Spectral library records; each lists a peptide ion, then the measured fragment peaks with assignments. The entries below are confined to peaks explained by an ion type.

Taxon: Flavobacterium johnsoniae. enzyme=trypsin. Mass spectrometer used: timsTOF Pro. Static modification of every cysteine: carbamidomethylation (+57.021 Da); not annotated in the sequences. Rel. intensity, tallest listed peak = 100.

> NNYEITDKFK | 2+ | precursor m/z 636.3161
BEGIN PEAKS
1271.626 (100) (p)
880.479 (28) (y7)
751.434 (25) (y6)
1043.543 (22) (y8)
638.351 (21) (y5)
1157.578 (16) (y9)
392.160 (10) (b3)
1140.545 (8) (y9-17)
521.203 (8) (b4)
537.305 (6) (y4)
422.278 (5) (y3)
862.467 (5) (y7-18)
504.177 (5) (b4-17)
229.092 (4) (b2)
375.131 (3) (b3-17)
212.067 (3) (b2-17)
294.182 (3) (y2)
1025.542 (2) (y8-18)
1125.519 (2) (b9)
407.159 (2) (NYE internal)
522.281 (2) (y8^2+)
293.116 (2) (YE internal)
END PEAKS
Confidence: 99%

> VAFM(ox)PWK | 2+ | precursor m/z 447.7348
BEGIN PEAKS
430.243 (100) (y3)
795.385 (88) (y6)
660.350 (64) (y5-64)
724.352 (58) (y5)
513.283 (39) (y4-64)
577.283 (30) (y4)
315.183 (9) (y2-18)
560.264 (9) (y4-17)
748.338 (6) (b6)
465.211 (5) (b4)
END PEAKS
Confidence: 98%